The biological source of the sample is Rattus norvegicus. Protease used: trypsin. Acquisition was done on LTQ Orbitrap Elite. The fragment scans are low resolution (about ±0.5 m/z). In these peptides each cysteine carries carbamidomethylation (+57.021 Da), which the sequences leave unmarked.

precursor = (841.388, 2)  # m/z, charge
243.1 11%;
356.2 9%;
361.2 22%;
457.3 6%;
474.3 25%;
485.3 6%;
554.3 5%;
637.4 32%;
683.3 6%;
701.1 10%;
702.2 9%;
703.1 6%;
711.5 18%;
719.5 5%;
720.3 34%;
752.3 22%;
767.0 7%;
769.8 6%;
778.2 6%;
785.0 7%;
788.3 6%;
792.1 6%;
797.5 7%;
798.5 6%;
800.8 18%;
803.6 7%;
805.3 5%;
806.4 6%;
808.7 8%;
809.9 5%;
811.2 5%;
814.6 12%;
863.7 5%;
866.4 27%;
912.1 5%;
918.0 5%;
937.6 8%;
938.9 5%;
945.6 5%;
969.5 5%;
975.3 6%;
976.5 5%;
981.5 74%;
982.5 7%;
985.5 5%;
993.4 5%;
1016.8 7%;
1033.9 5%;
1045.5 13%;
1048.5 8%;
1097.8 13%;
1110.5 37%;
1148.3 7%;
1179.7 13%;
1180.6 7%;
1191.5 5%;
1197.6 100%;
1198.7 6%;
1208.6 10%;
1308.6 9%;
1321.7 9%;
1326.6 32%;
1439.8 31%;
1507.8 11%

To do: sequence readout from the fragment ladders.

Given a precursor m/z of 841.388 and a charge of 2+, the neutral mass equals 1680.761 Da.

The y ladder begins at 19.018 (water plus a proton) and is read from the C-terminus:
y2 361.2: +342.2 = a gap consistent with R + W
y3 474.3: +113.1 = L/I
y4 637.4: +163.1 = Y
y5 752.3: +114.9 = D
y6 866.4: +114.1 = N
y7 981.5: +115.1 = D
y8 1110.5: +129.0 = E
y9 1197.6: +87.1 = S
y10 1326.6: +129.0 = E
y11 1439.8: +113.2 = L/I
The whole peptide (MH+) lies 242.0 above the last y ion, matching a gap consistent with E + L/I, or K/Q + N

Series: b; read from: N-terminus; start: a proton (1.007):
b2 243.1: +242.1 = a gap consistent with E + L/I, or K/Q + N
b3 356.2: +113.1 = L/I
b4 485.3: +129.1 = E
b6 701.1: +215.8 = a gap consistent with D + T, or E + S
b(n) 1045.5: +344.4 = an unassigned stretch
b(n) 1208.6: +163.1 = Y
b(n) 1321.7: +113.1 = L/I
b(n) 1507.8: +186.1 = W
Remainder from the last b ion to MH+ minus water: 156.0 = R

The steps fix <gap 242.1>LESEDNDYLWR, where a mass stands for residues that they leave open. Any L could be I.

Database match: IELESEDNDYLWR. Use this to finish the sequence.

- IE: calculated 242.127, observed 242.1
Total: 1680.763 Da calculated, 1680.761 Da from the precursor.

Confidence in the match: 0.99
Ion assignments: y2 at 361.2, y3 at 474.3, y4 at 637.4, y5 at 752.3, y6 at 866.4, y7 at 981.5, y8 at 1110.5, y9 at 1197.6, y10 at 1326.6, y11 at 1439.8, y11++ at 720.3, y12++ at 785.0, b2 at 243.1, b3 at 356.2, b4 at 485.3, b6 at 701.1, b9 at 1045.5, b10 at 1208.6, b11 at 1321.7, b12 at 1507.8, y9-H2O at 1179.7, y10-H2O at 1308.6, y11-H2O++ at 711.5, b5-H2O at 554.3, b6-H2O at 683.3, b10-NH3 at 1191.5, y7 M+1 at 982.5, y9 M+1 at 1198.7